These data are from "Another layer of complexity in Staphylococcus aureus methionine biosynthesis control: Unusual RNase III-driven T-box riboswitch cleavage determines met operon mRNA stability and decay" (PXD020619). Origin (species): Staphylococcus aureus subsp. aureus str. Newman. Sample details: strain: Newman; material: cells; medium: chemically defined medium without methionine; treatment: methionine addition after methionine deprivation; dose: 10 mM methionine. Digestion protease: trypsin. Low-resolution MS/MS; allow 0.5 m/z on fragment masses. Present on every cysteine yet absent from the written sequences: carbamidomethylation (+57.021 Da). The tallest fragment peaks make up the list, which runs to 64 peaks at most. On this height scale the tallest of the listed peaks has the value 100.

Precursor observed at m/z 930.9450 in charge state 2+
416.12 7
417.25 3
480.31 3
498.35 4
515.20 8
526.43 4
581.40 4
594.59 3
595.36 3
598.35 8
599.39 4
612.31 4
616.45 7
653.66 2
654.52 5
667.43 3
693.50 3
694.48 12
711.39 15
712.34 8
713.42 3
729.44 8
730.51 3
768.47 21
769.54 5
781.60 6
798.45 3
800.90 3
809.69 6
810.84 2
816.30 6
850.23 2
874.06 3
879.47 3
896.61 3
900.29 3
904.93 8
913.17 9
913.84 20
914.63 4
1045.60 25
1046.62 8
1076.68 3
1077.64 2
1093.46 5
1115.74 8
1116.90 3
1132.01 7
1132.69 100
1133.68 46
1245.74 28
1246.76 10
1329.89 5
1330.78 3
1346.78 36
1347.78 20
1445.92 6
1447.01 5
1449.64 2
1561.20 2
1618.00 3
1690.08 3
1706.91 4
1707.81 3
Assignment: NEGDVTISNYNQNSAVK(+8.01) [0.99]
PTMs: a heavy SILAC label on K17
Molecular formula: C70[13C]6H121N21[15N]2O31
Calculated monoisotopic mass: 1859.8741 Da
Precursor mass error: +0.7 ppm
Bond coverage: 12 of 16
Marked peaks: y5+ 526.43, y6+ 654.52, y7+ 768.47, y9+ 1045.60, y10+ 1132.69, y11+ 1245.74, y12+ 1346.78, y13+ 1445.92, y15+ 1618.00, y16++ 874.06, b4+ 416.12, b5+ 515.20, b6+ 616.45, b7+ 729.44, b10+ 1093.46, b13+ 1449.64, b16+ 1706.91, b5-NH3+ 498.35, b6-H2O+ 598.35, b7-H2O+ 711.39, b8-H2O+ 798.45, b10-NH3+ 1076.68, b4+ M+1 417.25, b7+ M+1 730.51, y7+ M+1 769.54, y9+ M+1 1046.62, y10+ M+1 1133.68, y11+ M+1 1246.76, y12+ M+1 1347.78, y13+ M+1 1447.01, b16+ M+1 1707.81